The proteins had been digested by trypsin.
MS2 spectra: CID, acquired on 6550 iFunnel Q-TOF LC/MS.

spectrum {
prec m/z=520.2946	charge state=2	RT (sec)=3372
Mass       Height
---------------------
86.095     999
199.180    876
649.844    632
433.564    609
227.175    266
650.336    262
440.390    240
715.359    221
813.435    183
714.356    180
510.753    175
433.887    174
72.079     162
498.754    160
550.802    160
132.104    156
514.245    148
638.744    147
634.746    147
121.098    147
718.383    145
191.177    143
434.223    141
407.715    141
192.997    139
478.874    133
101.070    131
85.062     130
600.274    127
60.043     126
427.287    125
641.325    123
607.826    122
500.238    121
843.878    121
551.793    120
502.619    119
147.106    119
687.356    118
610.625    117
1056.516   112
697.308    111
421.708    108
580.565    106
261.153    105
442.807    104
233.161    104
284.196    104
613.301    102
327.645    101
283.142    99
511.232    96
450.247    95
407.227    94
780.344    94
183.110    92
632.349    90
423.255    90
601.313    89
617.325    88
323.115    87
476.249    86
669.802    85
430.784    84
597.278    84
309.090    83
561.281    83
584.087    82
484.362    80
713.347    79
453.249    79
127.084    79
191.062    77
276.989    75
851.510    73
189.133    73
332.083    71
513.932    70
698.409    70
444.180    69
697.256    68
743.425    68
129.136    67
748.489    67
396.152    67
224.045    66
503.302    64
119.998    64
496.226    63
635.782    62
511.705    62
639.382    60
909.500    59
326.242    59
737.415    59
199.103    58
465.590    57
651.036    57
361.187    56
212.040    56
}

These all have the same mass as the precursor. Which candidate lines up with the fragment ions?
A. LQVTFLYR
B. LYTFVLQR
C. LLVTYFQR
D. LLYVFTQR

Choice C (LLVTYFQR). The b and y ions that match come to 0 for A, 1 for B, 8 for C and 3 for D.

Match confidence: 0.90
Fragment ions:
m/z 72.079: V immonium
m/z 86.095: L/I immonium
m/z 101.070: Q immonium
m/z 199.180: a2
m/z 227.175: b2
m/z 326.242: b3
m/z 427.287: b4
m/z 450.247: y3
m/z 613.301: y4
m/z 714.356: y5
m/z 737.415: b6
m/z 813.435: y6
m/z 909.500: y7-NH3